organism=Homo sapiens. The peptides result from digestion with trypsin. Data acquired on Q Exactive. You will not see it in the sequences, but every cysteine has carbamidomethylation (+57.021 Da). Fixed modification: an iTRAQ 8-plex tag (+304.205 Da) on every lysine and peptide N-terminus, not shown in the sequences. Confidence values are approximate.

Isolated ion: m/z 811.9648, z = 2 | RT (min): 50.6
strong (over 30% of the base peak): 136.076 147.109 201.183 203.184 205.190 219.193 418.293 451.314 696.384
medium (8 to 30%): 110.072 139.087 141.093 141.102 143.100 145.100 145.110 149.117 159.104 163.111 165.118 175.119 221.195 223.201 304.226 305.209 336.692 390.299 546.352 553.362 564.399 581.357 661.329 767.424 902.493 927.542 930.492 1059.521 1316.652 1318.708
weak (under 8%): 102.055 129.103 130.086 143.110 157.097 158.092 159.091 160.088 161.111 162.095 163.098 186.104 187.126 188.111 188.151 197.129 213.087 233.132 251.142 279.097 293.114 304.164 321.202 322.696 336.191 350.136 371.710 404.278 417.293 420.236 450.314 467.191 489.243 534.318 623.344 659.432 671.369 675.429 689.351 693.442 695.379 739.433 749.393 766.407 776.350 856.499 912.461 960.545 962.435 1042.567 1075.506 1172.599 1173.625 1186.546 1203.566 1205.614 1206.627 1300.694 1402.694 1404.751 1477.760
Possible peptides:
1) LYDAYELK: very strong
PTMs: only the fixed ones
Calculated mass: 1621.9177 Da
Intensity explained: 36%
Bonds covered: 7 of 7
Taxon: Homo sapiens
Marked peaks:
- 102.055: imm E
- 136.076: imm Y
- 305.209: intact tag
- 390.299: a1
- 418.293: b1
- 420.236: y4-NH3++
- 451.314: y1
- 553.362: a2
- 564.399: y2
- 581.357: b2
- 675.429: y3-H2O
- 693.442: y3
- 696.384: b3
- 767.424: b4
- 856.499: y4
- 902.493: a5
- 912.461: b5-H2O
- 927.542: y5
- 930.492: b5
- 1042.567: y6
- 1059.521: b6
- 1172.599: b7
- 1205.614: y7
- 1206.627: y7 isotope
Looks chimeric with: LQIWDTAGQER, charge 2, m/z 810.93; its peaks: y1 175.119, y4 489.243, b2 546.352, b3 659.432, y7 776.350, b5 960.545, y9 1075.506, y10 1203.566